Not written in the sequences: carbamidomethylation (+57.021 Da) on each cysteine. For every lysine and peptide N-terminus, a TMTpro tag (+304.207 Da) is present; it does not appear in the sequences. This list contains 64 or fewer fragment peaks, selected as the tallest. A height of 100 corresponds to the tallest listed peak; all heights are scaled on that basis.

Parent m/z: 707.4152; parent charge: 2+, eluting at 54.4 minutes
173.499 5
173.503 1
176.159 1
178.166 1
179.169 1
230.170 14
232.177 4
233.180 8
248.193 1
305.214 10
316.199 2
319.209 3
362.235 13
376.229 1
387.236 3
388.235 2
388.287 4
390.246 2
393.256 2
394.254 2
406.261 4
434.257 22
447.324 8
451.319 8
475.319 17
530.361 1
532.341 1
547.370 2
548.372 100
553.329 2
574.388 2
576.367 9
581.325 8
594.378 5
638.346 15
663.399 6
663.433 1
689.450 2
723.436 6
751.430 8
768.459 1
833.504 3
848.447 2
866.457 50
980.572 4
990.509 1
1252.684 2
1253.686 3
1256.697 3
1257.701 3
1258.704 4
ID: EFGIDPK 99%
Calculated monoisotopic mass: 1412.8161 Da
Mass error: -0.2 ppm
Explained intensity: 65%
Cleavages seen: 6 of 6
From protein: Glucose-6-phosphate isomerase (Gpi, Q6P6V0)
Residues: 255-261
Species: Rattus norvegicus
Measured neutral mass: 1412.816 Da
Assigned peaks: 451.319 -> y1, 548.372 -> y2, 663.399 -> y3, 833.504 -> y5, 980.572 -> y6, 434.257 -> b1, 581.325 -> b2, 638.346 -> b3, 751.430 -> b4, 866.457 -> b5, 530.361 -> y2-H2O, 848.447 -> b5-H2O, 406.261 -> a1, 553.329 -> a2, 723.436 -> a4, 305.214 -> whole tag

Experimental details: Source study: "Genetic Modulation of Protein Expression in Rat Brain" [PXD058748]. The sample was prepared from Rattus norvegicus. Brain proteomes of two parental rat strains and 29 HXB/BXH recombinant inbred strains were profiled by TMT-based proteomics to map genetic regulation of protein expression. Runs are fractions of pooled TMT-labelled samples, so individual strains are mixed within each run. The proteins were cleaved with trypsin. Fragmentation: HCD; instrument: Orbitrap Fusion.